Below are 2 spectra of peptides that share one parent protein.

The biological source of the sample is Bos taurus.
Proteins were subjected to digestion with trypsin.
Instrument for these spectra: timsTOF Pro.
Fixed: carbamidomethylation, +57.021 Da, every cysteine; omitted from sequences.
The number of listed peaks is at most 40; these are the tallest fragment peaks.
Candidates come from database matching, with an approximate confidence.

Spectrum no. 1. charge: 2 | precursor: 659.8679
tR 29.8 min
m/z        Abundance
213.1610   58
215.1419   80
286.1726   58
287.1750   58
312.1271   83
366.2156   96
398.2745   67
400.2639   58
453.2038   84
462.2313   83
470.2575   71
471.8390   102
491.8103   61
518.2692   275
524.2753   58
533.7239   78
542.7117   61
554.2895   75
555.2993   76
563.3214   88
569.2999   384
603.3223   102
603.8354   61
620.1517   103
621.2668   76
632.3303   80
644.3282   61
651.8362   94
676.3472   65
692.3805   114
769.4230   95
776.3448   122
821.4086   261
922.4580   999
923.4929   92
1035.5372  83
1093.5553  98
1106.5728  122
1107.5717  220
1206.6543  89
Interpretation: IVAITEEYPRK
Assignment confidence: 99%
Assigned peaks:
  922.4580 y7
  518.2692 y8 2+
  821.4086 y6
  1106.5728 y9
  692.3805 y5
  603.3223 y10 2+
  563.3214 y4
  1035.5372 y8
  213.1610 b2
  286.1726 internal AIT
  400.2639 y3

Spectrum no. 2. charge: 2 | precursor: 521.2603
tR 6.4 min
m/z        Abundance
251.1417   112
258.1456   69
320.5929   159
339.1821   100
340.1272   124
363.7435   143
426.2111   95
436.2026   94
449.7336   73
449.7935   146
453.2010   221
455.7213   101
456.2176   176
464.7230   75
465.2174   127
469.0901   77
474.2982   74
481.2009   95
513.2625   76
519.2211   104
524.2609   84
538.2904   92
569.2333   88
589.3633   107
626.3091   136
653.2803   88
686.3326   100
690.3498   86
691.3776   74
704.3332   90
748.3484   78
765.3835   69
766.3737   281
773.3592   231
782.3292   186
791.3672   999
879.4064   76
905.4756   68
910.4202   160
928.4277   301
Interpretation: IHSDLAEEK
Assignment confidence: 99%
Assigned peaks:
  791.3672 y7
  928.4277 y8
  766.3737 b7
  773.3592 y7-H2O
  453.2010 b4
  456.2176 y8-NH3 2+
  910.4202 y8-H2O
  455.7213 y8-H2O 2+
  686.3326 y6-H2O
  704.3332 y6
  748.3484 b7-H2O
  464.7230 y8 2+
  258.1456 y2-H2O

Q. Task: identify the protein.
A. Desmoglein 2 (DSG2, A0AAA9RYG1).

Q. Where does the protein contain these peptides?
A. IHSDLAEEK (154-162), IVAITEEYPRK (550-560).

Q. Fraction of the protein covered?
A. Covered residues: 20/1269 (2%).